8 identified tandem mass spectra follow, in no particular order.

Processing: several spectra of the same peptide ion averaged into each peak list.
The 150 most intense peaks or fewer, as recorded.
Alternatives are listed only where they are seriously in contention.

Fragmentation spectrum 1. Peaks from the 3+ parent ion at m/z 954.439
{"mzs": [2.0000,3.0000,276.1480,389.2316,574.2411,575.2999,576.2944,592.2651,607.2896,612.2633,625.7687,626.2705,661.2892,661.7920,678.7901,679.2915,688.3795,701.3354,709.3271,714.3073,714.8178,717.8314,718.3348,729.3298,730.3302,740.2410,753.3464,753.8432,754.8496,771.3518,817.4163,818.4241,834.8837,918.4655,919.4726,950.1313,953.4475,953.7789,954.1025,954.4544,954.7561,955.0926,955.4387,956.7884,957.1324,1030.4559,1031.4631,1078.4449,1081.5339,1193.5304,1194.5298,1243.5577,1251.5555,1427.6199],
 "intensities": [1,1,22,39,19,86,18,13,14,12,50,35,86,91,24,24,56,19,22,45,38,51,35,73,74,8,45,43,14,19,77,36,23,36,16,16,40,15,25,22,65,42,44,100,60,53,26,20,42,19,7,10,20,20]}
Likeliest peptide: VTGEDAGVTEAYGAIADC(cam)YTELGELEK
Certainty: probable
What each peak is: 575.2999 -> y5; 817.4163 -> y7; 729.3298 -> b8; 688.3795 -> y6; 1030.4559 -> b11; 714.3073 -> y12^2; 1081.5339 -> y9; 389.2316 -> y3; 714.8178 -> y12^2+i; 918.4655 -> y8; 818.4241 -> y7+i; 1031.4631 -> b11+i; 679.2915 -> y11^2+i; 678.7901 -> y11^2; 834.8837 -> y15^2; 276.1480 -> y2; 1427.6199 -> y12; 1193.5304 -> b12; 701.3354 -> a8; 576.2944 -> y5+i; 919.4726 -> y8+i; 612.2633 -> b7-H2O; 1194.5298 -> b12+i

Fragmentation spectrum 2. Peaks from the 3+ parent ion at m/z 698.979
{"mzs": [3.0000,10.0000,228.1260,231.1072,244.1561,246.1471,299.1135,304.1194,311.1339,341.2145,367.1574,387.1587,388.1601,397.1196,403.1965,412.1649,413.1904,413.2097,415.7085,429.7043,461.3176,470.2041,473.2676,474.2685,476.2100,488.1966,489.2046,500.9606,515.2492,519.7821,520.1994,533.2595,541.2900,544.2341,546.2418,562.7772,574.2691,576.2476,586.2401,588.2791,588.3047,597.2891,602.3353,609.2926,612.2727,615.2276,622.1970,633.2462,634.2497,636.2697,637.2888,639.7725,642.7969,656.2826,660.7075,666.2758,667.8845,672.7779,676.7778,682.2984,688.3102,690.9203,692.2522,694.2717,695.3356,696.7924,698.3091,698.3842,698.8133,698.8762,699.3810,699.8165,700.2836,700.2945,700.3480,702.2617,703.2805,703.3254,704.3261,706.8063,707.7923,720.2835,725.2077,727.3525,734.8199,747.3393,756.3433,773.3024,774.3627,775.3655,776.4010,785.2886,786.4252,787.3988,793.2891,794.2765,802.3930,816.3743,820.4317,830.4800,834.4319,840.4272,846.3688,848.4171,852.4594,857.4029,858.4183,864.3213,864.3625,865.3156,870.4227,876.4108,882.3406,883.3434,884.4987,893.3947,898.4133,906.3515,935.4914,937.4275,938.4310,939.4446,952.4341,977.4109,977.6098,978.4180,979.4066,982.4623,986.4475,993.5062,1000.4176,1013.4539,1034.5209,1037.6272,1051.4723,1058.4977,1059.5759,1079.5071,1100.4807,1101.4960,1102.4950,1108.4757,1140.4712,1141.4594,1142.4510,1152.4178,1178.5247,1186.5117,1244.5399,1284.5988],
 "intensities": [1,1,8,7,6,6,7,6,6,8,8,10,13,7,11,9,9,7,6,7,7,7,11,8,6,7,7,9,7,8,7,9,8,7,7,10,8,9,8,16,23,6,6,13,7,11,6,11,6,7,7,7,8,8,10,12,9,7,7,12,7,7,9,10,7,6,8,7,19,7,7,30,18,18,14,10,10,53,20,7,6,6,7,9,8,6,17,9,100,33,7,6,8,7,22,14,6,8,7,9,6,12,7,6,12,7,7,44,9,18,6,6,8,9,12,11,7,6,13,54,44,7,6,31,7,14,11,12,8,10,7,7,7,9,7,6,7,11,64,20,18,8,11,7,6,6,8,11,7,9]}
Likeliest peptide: W(ox)VADYC(cam)AIYYADDGAVAR
Certainty: probable
What each peak is: 774.3627 -> y8; 1100.4807 -> y10; 937.4275 -> y9; 703.3254 -> y7; 864.3213 -> b7-H2O; 938.4310 -> y9+i; 775.3655 -> y8+i; 977.4109 -> b8-H2O; 588.3047 -> y6; 793.2891 -> b6-H2O; 704.3261 -> y7+i; 1101.4960 -> y10+i; 865.3156 -> b7-H2O+i; 1102.4950 -> y10+2i; 756.3433 -> y8-H2O; 978.4180 -> b8-H2O+i; 473.2676 -> y5; 633.2462 -> b5-H2O; 1140.4712 -> b9-H2O; 979.4066 -> b8-H2O+2i; 1284.5988 -> y12; 882.3406 -> b7; 642.7969 -> y12^2; 228.1260 -> internal GAV; 939.4446 -> y9+2i; 1141.4594 -> b9-H2O+i; 488.1966 -> b4; 470.2041 -> b4-H2O; 634.2497 -> b5-H2O+i; 246.1471 -> y2; 1142.4510 -> b9-H2O+2i

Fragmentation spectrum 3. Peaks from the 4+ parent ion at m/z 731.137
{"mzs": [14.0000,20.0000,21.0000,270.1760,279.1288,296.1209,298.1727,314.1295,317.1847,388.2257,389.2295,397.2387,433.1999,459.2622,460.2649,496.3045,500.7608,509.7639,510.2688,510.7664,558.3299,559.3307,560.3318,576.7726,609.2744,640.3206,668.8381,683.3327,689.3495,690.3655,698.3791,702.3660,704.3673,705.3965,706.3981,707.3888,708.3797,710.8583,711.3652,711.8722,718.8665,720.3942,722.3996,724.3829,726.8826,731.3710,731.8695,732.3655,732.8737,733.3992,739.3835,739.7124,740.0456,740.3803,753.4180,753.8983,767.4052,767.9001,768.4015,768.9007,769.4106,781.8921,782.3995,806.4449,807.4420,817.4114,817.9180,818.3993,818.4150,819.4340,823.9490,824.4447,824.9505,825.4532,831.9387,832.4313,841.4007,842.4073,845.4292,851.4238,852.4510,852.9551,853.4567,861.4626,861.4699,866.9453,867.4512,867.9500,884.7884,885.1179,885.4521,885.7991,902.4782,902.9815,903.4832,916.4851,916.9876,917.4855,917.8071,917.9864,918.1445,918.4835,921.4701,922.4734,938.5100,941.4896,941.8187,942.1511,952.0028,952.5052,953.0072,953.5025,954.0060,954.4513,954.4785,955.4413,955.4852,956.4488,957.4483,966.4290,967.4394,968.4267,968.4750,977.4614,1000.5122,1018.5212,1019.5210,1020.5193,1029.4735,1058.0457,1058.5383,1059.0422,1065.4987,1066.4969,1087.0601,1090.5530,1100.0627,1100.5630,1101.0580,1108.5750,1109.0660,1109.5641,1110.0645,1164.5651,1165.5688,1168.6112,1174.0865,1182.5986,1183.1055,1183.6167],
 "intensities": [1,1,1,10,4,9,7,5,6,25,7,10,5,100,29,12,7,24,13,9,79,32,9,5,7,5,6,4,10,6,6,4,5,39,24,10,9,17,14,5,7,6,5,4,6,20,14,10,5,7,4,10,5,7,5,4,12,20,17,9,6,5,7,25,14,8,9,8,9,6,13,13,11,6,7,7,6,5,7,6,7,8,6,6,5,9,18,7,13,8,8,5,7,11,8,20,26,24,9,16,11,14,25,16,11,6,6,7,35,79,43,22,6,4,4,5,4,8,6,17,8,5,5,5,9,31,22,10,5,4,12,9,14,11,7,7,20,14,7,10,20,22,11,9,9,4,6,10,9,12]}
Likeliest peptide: VAVVGGSHGGFLTTHLIGQ(deam)APDTFVAAAAR
Certainty: secure
What each peak is: 459.2622 -> y5; 558.3299 -> y6; 952.5052 -> b20^2; 953.0072 -> b20^2+i; 705.3965 -> y7; 559.3307 -> y6+i; 1018.5212 -> y10; 460.2649 -> y5+i; 916.9876 -> b19^2; 806.4449 -> y8; 921.4701 -> y9; 388.2257 -> y4; 706.3981 -> y7+i; 509.7639 -> y10^2; 917.4855 -> b19^2+i; 953.5025 -> b20^2+2i; 1109.5641 -> b23^2+i; 1019.5210 -> y10+i; 767.9001 -> b16^2+i; 1109.0660 -> b23^2; 916.4851 -> b29^3; 1100.0627 -> b23-H2O^2; 768.4015 -> b16^2+2i; 710.8583 -> b15^2; 917.9864 -> b19^2+2i; 922.4734 -> y9+i; 711.3652 -> b15^2+i; 807.4420 -> y8+i; 1100.5630 -> b23-H2O^2+i; 918.4835 -> y28^3+2i; 510.2688 -> y10^2+i; 823.9490 -> b17^2; 884.7884 -> y27^3; 824.4447 -> b17^2+i; 1058.5383 -> b22^2; 1183.6167 -> b13+i; 767.4052 -> b16^2; 824.9505 -> b17^2+2i; 1110.0645 -> b23^2+2i; 918.1445 -> y28^3+i; 1020.5193 -> y10+2i; 270.1760 -> b3; 739.7124 -> b23^3; 707.3888 -> b8; 1182.5986 -> b13; 689.3495 -> b8-H2O; 560.3318 -> y6+2i; 917.8071 -> y28^3; 768.9007 -> b16^2+3i; 296.1209 -> internal PDT-H2O; 1165.5688 -> b13-H2O+i; 1164.5651 -> b13-H2O; 510.7664 -> y10^2+2i; 1000.5122 -> y10-H2O; 1059.0422 -> b22^2+i; 852.9551 -> b18^2+i; 885.1179 -> y27^3+i; 885.4521 -> y27^3+2i; 852.4510 -> b18^2; 1101.0580 -> b23-H2O^2+2i; 942.1511 -> y29^3+2i; 389.2295 -> y4+i; 845.4292 -> b26^3; 740.3803 -> b23^3+2i; 500.7608 -> y10-H2O^2; 1174.0865 -> b24-NH3^2; 861.4626 -> y17-H2O^2; 317.1847 -> y3; 954.0060 -> b20^2+3i; 941.8187 -> y29^3+i; 941.4896 -> y29^3; 726.8826 -> precursor-NH3^4; 825.4532 -> b17^2+3i; 853.4567 -> b18^2+2i; 740.0456 -> b23^3+i; 711.8722 -> b15^2+2i; 885.7991 -> y27^3+3i; 314.1295 -> internal PDT; 968.4750 -> b11

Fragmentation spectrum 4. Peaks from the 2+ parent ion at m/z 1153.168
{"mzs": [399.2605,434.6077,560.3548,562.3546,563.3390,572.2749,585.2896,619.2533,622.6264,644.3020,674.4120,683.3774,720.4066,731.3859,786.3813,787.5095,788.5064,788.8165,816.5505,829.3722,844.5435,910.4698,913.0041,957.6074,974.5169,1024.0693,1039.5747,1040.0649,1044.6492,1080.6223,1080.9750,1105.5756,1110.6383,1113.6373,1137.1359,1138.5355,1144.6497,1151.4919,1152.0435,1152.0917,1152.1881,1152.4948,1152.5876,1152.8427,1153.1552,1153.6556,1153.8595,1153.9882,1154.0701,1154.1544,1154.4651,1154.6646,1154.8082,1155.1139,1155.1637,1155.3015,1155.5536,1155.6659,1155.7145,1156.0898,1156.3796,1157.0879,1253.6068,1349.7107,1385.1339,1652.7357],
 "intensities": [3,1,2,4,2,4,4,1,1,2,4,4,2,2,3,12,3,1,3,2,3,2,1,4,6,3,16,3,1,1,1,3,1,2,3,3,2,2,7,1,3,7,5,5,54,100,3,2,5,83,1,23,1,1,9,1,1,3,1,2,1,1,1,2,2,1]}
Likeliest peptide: VKPHVLLGLSGVGGIFNEEVLK
Certainty: probable
What each peak is: 1153.6556 -> precursor^2+i; 1153.1552 -> precursor^2; 1039.5747 -> y20^2; 787.5095 -> b7; 974.5169 -> y8-NH3; 957.6074 -> b9; 788.5064 -> b7+i; 1040.0649 -> y20^2+i; 1105.5756 -> y10; 844.5435 -> b8; 1144.6497 -> precursor-NH3^2; 560.3548 -> internal PHVLL; 731.3859 -> y6; 1044.6492 -> b10

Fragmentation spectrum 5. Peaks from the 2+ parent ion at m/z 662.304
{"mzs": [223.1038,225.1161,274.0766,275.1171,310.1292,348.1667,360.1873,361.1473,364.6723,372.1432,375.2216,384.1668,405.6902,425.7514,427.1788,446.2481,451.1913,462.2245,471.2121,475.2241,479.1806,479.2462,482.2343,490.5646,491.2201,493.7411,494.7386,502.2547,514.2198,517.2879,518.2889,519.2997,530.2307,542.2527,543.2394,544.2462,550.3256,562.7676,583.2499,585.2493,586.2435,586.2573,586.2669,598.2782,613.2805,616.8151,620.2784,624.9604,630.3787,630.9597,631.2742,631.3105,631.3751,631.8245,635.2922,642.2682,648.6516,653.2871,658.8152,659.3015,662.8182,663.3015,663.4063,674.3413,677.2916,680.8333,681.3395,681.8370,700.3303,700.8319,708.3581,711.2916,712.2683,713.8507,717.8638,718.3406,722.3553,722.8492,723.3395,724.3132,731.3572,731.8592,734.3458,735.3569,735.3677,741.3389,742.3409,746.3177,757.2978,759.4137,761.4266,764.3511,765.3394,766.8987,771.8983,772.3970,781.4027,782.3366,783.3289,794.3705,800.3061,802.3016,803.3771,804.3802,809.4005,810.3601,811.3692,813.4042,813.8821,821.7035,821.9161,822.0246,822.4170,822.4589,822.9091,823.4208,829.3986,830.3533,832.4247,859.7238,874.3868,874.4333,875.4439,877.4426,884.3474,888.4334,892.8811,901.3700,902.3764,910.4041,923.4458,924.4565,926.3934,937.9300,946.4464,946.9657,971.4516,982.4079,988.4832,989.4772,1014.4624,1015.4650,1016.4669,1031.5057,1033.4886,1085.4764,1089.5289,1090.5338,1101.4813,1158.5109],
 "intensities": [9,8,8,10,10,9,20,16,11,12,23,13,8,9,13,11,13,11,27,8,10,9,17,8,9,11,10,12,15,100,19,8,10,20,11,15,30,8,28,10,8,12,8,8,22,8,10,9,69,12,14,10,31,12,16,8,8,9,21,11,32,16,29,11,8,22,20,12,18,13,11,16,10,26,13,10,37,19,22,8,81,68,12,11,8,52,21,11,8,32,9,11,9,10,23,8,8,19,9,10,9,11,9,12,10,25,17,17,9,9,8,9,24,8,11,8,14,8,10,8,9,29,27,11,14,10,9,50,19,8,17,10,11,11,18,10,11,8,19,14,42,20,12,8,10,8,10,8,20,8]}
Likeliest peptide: VGEGQAAQC(cam)ISGF
Certainty: secure
What each peak is: 741.3389 -> b8; 901.3700 -> b9; 1014.4624 -> b10; 583.2499 -> y5; 471.2121 -> b5; 723.3395 -> b8-H2O; 613.2805 -> b7; 742.3409 -> b8+i; 542.2527 -> b6; 1015.4650 -> b10+i; 1101.4813 -> b11; 902.3764 -> b9+i; 782.3366 -> y7; 711.2916 -> y6; 361.1473 -> internal C(cam)IS; 884.3474 -> b9-NH3; 1016.4669 -> b10+2i; 372.1432 -> internal GEGQ; 310.1292 -> y3; 783.3289 -> y7+i; 653.2871 -> precursor-H2O^2; 223.1038 -> y2; 724.3132 -> b8-NH3; 1158.5109 -> b12

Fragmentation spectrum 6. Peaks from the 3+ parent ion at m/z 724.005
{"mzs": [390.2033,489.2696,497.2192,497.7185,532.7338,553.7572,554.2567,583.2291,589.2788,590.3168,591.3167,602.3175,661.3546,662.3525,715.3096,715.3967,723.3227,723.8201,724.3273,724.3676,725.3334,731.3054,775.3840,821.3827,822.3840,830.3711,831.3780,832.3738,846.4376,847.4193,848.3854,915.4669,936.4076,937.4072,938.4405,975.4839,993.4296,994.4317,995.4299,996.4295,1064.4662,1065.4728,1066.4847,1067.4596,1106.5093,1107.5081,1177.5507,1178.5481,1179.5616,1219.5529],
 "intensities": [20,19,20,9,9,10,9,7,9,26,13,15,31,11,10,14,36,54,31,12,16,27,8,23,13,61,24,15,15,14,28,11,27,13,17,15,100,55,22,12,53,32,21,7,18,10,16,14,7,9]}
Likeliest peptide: VREC(cam)EGVYAIGDC(cam)ATVSQR
Certainty: secure
What each peak is: 993.4296 -> b8; 830.3711 -> b7; 994.4317 -> b8+i; 1064.4662 -> b9; 1065.4728 -> b9+i; 661.3546 -> y6; 936.4076 -> y8; 731.3054 -> b6; 590.3168 -> y5; 831.3780 -> b7+i; 821.3827 -> y7; 995.4299 -> b8+2i; 1066.4847 -> b9+2i; 497.2192 -> b8^2; 390.2033 -> y3; 489.2696 -> y4; 1106.5093 -> y10; 1177.5507 -> b10; 832.3738 -> b7+2i; 1178.5481 -> b10+i; 822.3840 -> y7+i; 937.4072 -> y8+i; 591.3167 -> y5+i; 996.4295 -> b8+3i; 662.3525 -> y6+i; 553.7572 -> y10^2; 1107.5081 -> y10+i; 532.7338 -> b9^2; 589.2788 -> b10^2; 497.7185 -> b8^2+i; 554.2567 -> y10^2+i; 1179.5616 -> b10+2i

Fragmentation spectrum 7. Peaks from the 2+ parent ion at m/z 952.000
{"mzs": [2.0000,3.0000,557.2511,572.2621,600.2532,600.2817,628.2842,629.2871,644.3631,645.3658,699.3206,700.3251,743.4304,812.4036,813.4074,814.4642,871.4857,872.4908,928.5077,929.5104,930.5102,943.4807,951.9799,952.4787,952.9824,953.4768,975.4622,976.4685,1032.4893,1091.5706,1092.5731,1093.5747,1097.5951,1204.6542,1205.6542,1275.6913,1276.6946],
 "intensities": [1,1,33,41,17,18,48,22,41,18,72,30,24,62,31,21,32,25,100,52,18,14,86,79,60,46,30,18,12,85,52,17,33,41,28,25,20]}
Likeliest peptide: VAEEGAAALYGGAVGEALVR
Certainty: probable
What each peak is: 928.5077 -> y10; 951.9799 -> precursor^2; 1091.5706 -> y11; 952.4787 -> precursor^2+i; 699.3206 -> b8; 812.4036 -> b9; 952.9824 -> precursor^2+2i; 1092.5731 -> y11+i; 929.5104 -> y10+i; 628.2842 -> b7; 953.4768 -> precursor^2+3i; 644.3631 -> y6; 1204.6542 -> y12; 557.2511 -> b6; 871.4857 -> y9; 813.4074 -> b9+i; 700.3251 -> b8+i; 975.4622 -> b10; 1205.6542 -> y12+i; 872.4908 -> y9+i; 1275.6913 -> y13; 743.4304 -> y7; 629.2871 -> b7+i; 814.4642 -> y8; 1276.6946 -> y13+i; 600.2817 -> a7; 976.4685 -> b10+i; 645.3658 -> y6+i; 930.5102 -> y10+2i; 1093.5747 -> y11+2i; 943.4807 -> precursor-NH3^2; 1032.4893 -> b11

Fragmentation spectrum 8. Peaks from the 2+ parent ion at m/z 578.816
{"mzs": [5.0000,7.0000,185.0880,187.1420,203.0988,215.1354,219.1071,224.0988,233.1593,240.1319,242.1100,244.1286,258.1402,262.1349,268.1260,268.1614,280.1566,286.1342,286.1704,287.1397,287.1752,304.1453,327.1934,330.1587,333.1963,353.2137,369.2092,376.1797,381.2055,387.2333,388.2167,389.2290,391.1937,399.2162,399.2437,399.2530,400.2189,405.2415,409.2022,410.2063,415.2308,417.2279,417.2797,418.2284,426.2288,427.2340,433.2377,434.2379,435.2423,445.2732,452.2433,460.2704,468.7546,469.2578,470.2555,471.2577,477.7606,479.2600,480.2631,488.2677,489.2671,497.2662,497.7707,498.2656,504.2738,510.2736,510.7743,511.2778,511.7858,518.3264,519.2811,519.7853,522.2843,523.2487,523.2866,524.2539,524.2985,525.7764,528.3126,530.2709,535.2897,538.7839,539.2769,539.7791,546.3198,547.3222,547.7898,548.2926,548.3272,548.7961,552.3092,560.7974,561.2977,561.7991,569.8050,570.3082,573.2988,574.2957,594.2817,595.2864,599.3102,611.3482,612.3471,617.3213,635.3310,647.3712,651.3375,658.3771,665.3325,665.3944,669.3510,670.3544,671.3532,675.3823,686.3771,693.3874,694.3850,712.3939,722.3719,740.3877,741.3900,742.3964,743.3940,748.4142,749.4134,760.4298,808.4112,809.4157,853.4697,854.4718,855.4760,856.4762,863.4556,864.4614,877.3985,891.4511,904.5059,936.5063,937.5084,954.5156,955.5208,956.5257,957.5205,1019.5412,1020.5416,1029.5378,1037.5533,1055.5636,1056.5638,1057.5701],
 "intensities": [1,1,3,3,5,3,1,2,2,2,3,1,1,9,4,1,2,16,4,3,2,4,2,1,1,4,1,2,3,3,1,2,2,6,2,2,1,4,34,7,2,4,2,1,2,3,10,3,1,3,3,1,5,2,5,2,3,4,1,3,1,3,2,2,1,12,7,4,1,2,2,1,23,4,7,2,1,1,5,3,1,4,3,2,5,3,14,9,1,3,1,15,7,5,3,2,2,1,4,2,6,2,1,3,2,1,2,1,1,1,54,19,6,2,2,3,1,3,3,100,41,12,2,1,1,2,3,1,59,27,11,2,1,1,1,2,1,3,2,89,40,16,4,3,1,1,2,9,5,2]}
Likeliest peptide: TTTLAFIFDK
Certainty: secure
What each peak is: 740.3877 -> y6; 954.5156 -> y8; 853.4697 -> y7; 669.3510 -> y5; 741.3900 -> y6+i; 955.5208 -> y8+i; 409.2022 -> y3; 854.4718 -> y7+i; 522.2843 -> y4; 670.3544 -> y5+i; 286.1342 -> b3-H2O; 956.5257 -> y8+2i; 742.3964 -> y6+2i; 855.4760 -> y7+2i; 433.2377 -> internal TLAF; 1055.5636 -> y9; 262.1349 -> y2; 410.2063 -> y3+i; 523.2866 -> y4+i; 399.2162 -> b4-H2O; 671.3532 -> y5+2i; 468.7546 -> y8-H2O^2; 1056.5638 -> y9+i; 203.0988 -> b2; 470.2555 -> b5-H2O; 417.2279 -> b4; 286.1704 -> internal TLA; 304.1453 -> b3; 957.5205 -> y8+3i; 523.2487 -> internal FIFD; 479.2600 -> internal AFIF; 215.1354 -> internal TL; 936.5063 -> y8-H2O; 187.1420 -> internal TL-CO; 185.0880 -> b2-H2O; 569.8050 -> precursor-H2O^2; 488.2677 -> b5; 477.7606 -> y8^2; 287.1397 -> b3-H2O+i; 427.2340 -> y7^2; 434.2379 -> internal TLAF+i; 722.3719 -> y6-H2O; 445.2732 -> internal LAFI; 617.3213 -> b6-H2O; 389.2290 -> a4; 376.1797 -> internal IFD; 743.3940 -> y6+3i; 635.3310 -> b6; 469.2578 -> y8-H2O^2+i; 471.2577 -> b5-H2O+i; 1037.5533 -> y9-H2O; 937.5084 -> y8-H2O+i; 391.1937 -> y3-H2O; 524.2539 -> internal FIFD+i; 1057.5701 -> y9+2i; 519.2811 -> y9-H2O^2; 856.4762 -> y7+3i; 651.3375 -> y5-H2O; 570.3082 -> precursor-H2O^2+i; 524.2985 -> y4+2i; 504.2738 -> y4-H2O; 489.2671 -> b5+i; 244.1286 -> y2-H2O; 219.1071 -> internal AF; 400.2189 -> b4-H2O+i; 268.1614 -> internal TLA-H2O; 418.2284 -> b4+i; 435.2423 -> internal TLAF+2i; 748.4142 -> b7; 460.2704 -> a5; 480.2631 -> internal AFIF+i; 749.4134 -> b7+i; 519.7853 -> y9-H2O^2+i

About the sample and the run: Source species: Zea mays. Frag. method: CID.